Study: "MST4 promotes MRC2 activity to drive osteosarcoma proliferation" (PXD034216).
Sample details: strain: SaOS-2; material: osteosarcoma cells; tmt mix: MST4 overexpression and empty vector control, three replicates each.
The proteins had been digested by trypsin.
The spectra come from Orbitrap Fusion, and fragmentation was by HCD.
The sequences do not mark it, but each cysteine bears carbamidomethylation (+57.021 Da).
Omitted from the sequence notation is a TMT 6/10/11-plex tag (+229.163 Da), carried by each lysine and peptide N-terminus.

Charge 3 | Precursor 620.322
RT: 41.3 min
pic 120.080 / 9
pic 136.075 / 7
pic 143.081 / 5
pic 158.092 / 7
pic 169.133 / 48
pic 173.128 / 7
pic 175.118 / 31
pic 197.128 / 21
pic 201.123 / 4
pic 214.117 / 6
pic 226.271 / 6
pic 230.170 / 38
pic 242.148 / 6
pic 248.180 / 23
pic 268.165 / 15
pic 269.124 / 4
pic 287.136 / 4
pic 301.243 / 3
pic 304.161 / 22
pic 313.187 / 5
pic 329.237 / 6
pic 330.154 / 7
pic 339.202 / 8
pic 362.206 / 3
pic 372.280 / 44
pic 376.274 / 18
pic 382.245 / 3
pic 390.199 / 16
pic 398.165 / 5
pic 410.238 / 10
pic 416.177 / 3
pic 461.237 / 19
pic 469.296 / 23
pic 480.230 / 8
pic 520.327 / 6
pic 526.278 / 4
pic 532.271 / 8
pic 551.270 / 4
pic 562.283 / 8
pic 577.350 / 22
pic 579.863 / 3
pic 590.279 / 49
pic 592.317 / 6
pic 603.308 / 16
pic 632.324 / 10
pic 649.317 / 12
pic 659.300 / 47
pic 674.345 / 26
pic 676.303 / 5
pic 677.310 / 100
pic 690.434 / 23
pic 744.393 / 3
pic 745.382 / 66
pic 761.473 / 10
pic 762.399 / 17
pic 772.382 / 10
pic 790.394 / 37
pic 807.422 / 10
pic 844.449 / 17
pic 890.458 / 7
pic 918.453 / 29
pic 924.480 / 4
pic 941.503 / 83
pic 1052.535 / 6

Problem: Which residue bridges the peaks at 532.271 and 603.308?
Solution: Measured gap 71.037 versus residue mass 71.037: a match to alanine (A).

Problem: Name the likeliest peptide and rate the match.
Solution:
- CAESLQPVAAAVEER (99%)

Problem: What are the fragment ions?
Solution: 143.08 = AA internal; 158.09 = y1-NH3; 169.13 = PV-CO internal; 173.13 = SL-CO internal; 175.12 = y1; 197.13 = PV internal; 201.12 = SL internal; 214.12 = AAA internal; 230.17 = intact tag; 242.15 = LQ internal; 268.17 = PVA internal; 287.14 = y2-NH3; 304.16 = y2; 313.19 = VAAA internal; 339.20 = LQP internal; 362.21 = a1; 390.20 = b1; 410.24 = PVAAA internal; 416.18 = y3-NH3; 461.24 = b2; 526.28 = y10-H2O++; 532.27 = y4; 562.28 = a3; 590.28 = b3; 603.31 = y5; 649.32 = a4; 659.30 = b4-H2O; 674.35 = y6; 677.31 = b4; 745.38 = y7; 762.40 = a5; 772.38 = b5-H2O; 790.39 = b5; 844.45 = y8; 890.46 = a6; 918.45 = b6; 924.48 = y9-NH3; 941.50 = y9; 1052.54 = y10-NH3

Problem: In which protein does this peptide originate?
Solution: Biorientation of chromosomes in cell division protein 1-like 1 (BOD1L1, Q8NFC6), residues 2164 to 2178.